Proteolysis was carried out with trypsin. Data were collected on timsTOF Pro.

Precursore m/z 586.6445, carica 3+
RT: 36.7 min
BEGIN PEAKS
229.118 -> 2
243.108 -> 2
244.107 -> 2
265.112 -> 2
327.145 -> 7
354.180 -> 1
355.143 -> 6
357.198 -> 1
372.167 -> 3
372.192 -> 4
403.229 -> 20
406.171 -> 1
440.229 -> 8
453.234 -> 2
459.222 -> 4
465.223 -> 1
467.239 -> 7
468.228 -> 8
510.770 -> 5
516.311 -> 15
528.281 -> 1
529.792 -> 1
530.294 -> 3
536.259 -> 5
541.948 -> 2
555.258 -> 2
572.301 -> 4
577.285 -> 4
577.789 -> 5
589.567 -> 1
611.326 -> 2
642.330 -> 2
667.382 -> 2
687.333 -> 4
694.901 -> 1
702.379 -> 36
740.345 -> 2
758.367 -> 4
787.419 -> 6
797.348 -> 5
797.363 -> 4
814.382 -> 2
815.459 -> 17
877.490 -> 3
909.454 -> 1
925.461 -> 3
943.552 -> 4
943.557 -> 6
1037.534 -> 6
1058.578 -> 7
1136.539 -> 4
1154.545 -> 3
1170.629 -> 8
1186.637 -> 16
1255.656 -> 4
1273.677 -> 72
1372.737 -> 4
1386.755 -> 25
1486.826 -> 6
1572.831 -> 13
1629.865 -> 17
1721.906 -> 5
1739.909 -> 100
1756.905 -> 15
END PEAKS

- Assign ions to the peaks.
    229.118 int. LD
  244.107 int. GW
  355.143 b_3-NH3+
  372.167 b_3+
  403.229 y_3+
  459.222 int. SQDK
  467.239 b_4-H2O+
  468.228 b_4-NH3+
  516.311 y_4+
  529.792 y_9++
  555.258 b_5-NH3+
  577.285 b_10-H2O++
  702.379 y_6+
  797.363 b_7-H2O+
  815.459 y_7+
  925.461 b_8-H2O+
  943.557 y_8+
  1058.578 y_9+
  1154.545 b_10-NH3+
  1186.637 y_10+
  1255.656 y_11-H2O+
  1273.677 y_11+
  1386.755 y_12+
  1572.831 y_13+
  1629.865 y_14+

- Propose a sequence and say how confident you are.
  QGWLSQDKLDAIVER, 99%

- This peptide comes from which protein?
  Malate dehydrogenase (mdh, B8GVT2), residues 200 to 214.

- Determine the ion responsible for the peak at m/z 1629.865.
  It is y_14+ at m/z 1629.865: the last 14 residues (GWLSQDKLDAIVER), charge 1+.

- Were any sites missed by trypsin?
  1 skipped, after K8.

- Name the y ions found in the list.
  y3, y4, y6, y7, y8, y9, y10, y11, y12, y13 and y14.